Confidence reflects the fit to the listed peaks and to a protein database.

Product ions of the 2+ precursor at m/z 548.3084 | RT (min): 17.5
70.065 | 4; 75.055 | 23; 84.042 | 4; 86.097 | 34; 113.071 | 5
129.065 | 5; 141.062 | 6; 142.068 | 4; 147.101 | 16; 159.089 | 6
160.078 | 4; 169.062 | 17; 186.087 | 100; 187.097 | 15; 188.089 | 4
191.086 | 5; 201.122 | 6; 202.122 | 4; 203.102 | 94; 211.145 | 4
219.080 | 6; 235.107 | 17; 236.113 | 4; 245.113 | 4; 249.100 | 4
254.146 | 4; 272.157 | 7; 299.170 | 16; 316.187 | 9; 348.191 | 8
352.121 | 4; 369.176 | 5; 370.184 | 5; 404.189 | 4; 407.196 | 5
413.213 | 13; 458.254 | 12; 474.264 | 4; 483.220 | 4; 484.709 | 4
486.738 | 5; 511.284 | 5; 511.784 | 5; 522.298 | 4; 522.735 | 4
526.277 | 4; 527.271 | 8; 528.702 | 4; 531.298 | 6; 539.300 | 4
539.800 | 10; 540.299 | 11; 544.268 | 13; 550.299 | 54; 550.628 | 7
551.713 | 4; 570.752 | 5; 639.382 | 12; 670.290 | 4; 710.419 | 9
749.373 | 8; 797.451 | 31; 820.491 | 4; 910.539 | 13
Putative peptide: GQLSALLHEK (99%)
Modified residues: none
Formula: C48H82N14O15
Precursor mass error: -5.6 ppm
Share of listed intensity explained: 39%
Bond coverage: 5 of 9
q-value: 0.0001
Species: Methylotuvimicrobium alcaliphilum
Order taken from the database: G1-Q2, H8-K10
Peak labels:
- y3 +HEK, 413.21
- y5 +LL, 639.38
- y6 +A, 710.42
- y7 +S, 797.45
- y8 +L, 910.54
- b2 +GQ, 186.09
- b3 +L, 299.17
- y9-NH3++, 511.28
- b2-NH3, 169.06
- b4-NH3, 369.18
- precursor-H2O++, 539.30
- precursor-NH3++, 539.80
- imm. L/I, 86.10
- y9-NH3++ isotope, 511.78
- precursor-NH3++ isotope, 540.30

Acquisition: Biological source: Methylotuvimicrobium alcaliphilum 20Z. Recorded for this sample: material: cells; medium: Pi medium with methane. The peptides come from proteins digested with trypsin. Mass spectrometer used: 6550 iFunnel Q-TOF LC/MS.